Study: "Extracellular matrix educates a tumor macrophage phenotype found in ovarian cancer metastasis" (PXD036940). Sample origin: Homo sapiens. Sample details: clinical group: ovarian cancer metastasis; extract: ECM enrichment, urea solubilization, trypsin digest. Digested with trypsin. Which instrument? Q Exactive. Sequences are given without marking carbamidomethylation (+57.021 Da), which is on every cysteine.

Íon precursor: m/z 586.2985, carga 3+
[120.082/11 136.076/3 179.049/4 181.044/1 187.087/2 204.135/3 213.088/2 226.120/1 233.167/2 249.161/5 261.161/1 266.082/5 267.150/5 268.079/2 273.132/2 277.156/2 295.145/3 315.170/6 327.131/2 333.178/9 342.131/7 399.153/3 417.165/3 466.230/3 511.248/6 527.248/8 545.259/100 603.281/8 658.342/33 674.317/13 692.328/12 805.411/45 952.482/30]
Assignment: YLGN[Deamidated]ATAIFFLPDEGK - 0.90
Mods: deamidation on N4
Formula: C83H121N17O25
Calculated monoisotopic mass: 1755.8720 Da
Share of listed intensity explained: 91%
Cleavages seen: 8 of 15
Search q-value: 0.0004
Protein's organism: Homo sapiens
Order not shown by the fragments: Y1-L2, G3-A7, P12-D13, G15-K16
Peak assignments: Imm-F = 120.082 | Imm-Y = 136.076 | y2 = 204.135 | internal-PD = 213.088 | internal-IF-CO = 233.167 | a2 = 249.161 | internal-IF = 261.161 | internal-FF-CO = 267.150 | y5^2+ = 273.132 | b2 = 277.156 | internal-FF = 295.145 | y3-H2O = 315.170 | y3 = 333.178 | internal-PDE = 342.131 | internal-PDEG = 399.153 | y5-H2O = 527.248 | y5 = 545.259 | b6-H2O = 603.281 | y6 = 658.342 | b7-H2O = 674.317 | b7 = 692.328 | b8 = 805.411 | b9 = 952.482